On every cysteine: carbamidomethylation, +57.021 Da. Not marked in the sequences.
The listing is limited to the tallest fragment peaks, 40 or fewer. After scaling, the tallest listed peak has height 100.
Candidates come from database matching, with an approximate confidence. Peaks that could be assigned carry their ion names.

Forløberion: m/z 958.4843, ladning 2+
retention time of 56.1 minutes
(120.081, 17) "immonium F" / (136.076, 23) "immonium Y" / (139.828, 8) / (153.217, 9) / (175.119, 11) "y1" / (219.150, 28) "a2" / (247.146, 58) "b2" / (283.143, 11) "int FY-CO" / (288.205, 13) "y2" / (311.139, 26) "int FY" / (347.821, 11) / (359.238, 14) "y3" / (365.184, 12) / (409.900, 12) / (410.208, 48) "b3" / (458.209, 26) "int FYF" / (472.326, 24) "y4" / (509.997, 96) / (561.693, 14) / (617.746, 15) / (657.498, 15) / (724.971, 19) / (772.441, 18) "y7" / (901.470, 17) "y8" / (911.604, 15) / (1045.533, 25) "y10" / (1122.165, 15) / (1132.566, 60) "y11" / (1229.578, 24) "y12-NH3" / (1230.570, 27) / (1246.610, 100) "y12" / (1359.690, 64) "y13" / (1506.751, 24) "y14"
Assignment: VFYFLNSGSEANDLALR
Est. probability: 99%
Modified residues: none
Molecular formula: C87H130N22O27
Precursor error: +3.4 ppm
Measured neutral mass: 1914.954 Da

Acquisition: The sample was prepared from Homo sapiens. Fragmented using HCD.